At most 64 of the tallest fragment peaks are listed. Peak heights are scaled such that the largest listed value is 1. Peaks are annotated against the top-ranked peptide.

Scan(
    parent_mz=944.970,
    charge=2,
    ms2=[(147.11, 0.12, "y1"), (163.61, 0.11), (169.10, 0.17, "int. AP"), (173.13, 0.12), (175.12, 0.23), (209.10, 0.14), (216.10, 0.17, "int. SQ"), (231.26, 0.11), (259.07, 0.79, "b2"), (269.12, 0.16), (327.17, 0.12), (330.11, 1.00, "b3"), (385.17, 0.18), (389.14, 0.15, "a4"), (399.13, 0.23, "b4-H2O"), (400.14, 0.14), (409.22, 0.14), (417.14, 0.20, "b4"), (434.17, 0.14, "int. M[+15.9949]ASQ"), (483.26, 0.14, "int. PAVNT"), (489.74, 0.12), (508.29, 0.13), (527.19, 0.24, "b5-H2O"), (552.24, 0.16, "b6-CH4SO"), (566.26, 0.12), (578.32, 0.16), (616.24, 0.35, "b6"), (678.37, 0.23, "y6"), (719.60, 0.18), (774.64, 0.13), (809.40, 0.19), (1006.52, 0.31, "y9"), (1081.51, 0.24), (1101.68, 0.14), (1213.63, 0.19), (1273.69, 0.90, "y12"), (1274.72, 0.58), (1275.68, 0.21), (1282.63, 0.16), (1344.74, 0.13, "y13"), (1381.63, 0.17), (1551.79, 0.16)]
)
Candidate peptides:
1) [-17.0265]-QM[+15.9949]ASQAPAVNTLTESTLK	high, 90%
Molecular formula: C79H133N21O30S | Calculated monoisotopic mass: 1887.9248 Da | From protein: Nuclear pore complex protein Nup214 (NUP214, P35658) | Taxon: Homo sapiens | Observed mass: 1887.925 Da | Order taken from the database: Q1-M2, P7-V9, N10-L12, T13-L17

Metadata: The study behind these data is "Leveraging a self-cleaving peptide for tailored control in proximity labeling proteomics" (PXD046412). The analysed material came from Homo sapiens. Recorded for this sample: material: cells; extract: streptavidin pull-down of biotinylated proteins. Cleaved with trypsin. Spectra from Q Exactive HF. Note that fragments of known charge are reported as if singly charged.